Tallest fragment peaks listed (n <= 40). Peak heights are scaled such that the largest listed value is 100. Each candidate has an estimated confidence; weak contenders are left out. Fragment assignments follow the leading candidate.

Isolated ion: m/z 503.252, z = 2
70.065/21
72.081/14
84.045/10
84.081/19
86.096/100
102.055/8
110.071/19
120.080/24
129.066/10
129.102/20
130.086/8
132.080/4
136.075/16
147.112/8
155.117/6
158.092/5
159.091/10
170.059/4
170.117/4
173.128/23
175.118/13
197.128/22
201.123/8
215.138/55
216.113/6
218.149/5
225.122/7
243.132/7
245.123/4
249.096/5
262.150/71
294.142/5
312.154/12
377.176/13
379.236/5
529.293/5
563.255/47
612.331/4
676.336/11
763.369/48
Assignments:
86.10,imm(L/I)
262.15,y2
215.14,a2
763.37,y6
563.26,y4
173.13,internal IS-CO
175.12,y1
377.18,y3
312.15,b3-H2O
676.34,y5
84.05,imm(E-H2O)
159.09,imm(W)
201.12,internal IS
102.06,a1
225.12,b2-H2O
243.13,b2
158.09,y1-NH3
245.12,y2-NH3
Assignment: EISIWDSR
Assignment confidence: confident, 99%
Theoretical neutral mass: 1004.4927 Da; Share of listed intensity explained: 66%; Cleavages seen: 6 of 7; Source protein: Coronin (MEDL_4686, A0A8S3Q202); Organism: Mytilus edulis; Order not shown by the fragments: E1-I2

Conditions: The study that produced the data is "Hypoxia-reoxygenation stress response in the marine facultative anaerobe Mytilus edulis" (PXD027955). The material is from Mytilus edulis. Sample details: material: digestive gland mitochondria; extract: phosphoprotein enrichment; treatment: normoxic control. Cleaved with trypsin. MS instrument: Q Exactive.